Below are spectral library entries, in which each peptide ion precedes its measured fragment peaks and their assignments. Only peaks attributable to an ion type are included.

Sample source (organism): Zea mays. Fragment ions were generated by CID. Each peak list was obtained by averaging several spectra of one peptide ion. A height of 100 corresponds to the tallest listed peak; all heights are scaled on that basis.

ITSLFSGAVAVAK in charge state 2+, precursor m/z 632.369
187.143 3 a2+
197.127 8 b2-H2O+
284.154 29 b3-H2O+
299.172 4 internal-GAVA
315.158 3 internal-SGAV
317.213 10 y3+
370.234 4 y4-H2O+
388.249 6 y4+
397.234 8 b4-H2O+
487.322 6 y5+
516.282 3 y11-H2O++
558.349 8 y6+
566.819 5 y12-H2O++
615.370 32 y7+
702.405 80 y8+
849.467 100 y9+
962.553 13 y10+
1049.584 47 y11+
1133.620 3 y12-NH3+
1150.630 12 y12+
How sure: very high, 99%